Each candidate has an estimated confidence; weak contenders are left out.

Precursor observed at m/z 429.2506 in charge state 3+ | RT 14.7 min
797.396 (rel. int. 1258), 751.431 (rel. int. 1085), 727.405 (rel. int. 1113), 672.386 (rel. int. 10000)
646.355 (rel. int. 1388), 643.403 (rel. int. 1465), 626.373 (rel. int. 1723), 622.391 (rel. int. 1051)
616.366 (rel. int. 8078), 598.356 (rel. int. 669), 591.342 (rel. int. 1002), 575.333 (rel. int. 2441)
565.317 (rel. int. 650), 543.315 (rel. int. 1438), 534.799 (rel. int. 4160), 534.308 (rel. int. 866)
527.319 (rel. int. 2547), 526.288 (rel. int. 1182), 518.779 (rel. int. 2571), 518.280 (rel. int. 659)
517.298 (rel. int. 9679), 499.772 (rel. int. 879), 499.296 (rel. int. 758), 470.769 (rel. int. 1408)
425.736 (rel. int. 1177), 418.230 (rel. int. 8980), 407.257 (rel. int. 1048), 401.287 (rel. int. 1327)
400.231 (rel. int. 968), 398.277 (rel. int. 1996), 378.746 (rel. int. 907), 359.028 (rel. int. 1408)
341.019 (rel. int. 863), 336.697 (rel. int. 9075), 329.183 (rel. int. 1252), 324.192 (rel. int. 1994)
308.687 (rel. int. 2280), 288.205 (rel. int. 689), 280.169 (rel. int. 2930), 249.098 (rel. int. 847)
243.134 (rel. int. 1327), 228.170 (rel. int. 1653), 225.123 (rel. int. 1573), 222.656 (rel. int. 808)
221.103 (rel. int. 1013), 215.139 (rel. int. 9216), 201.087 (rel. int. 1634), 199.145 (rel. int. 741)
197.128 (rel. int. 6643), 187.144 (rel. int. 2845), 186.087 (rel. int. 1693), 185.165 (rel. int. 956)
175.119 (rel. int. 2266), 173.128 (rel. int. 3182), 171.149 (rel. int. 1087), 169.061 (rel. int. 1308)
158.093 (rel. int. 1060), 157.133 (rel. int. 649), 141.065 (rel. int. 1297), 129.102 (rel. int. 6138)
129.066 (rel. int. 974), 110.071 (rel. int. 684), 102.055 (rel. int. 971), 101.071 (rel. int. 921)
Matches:
1) SLQLREDRLR (99%)
Monoisotopic mass: 1284.7262 Da; Mass error: +2.9 ppm; Matched intensity: 17%; Cleavages seen: 7 of 9; Protein match: Sulfatase-modifying factor enzyme domain-containing protein (Amuc_1078, B2UR19); Location: 309-318; Measured neutral mass: 1284.730 Da
Assignments:
| m/z | ion |
|---|---|
| 101.071 | immonium Q |
| 102.055 | immonium E |
| 158.093 | y1-NH3 |
| 173.128 | a2 |
| 175.119 | y1 |
| 222.656 | y3 2+ |
| 280.169 | y4 2+ |
| 288.205 | y2 |
| 329.183 | b3 |
| 470.769 | y7-NH3 2+ |
| 499.772 | b8 2+ |
| 534.308 | y8-H2O 2+ |
| 534.799 | y8-NH3 2+ |
| 543.315 | y8 2+ |
| 591.342 | y9-NH3 2+ |
| 598.356 | b5 |
| 727.405 | b6 |

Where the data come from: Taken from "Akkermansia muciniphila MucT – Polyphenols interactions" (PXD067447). Derived from Akkermansia muciniphila ATCC BAA-835. The sample: strain: MucT (ATCC BAA-835); material: cells; medium: basal medium; treatment: vehicle control; time: 12 h. Proteolysis was carried out with trypsin. Spectra from Orbitrap Exploris 480, fragmentation method HCD.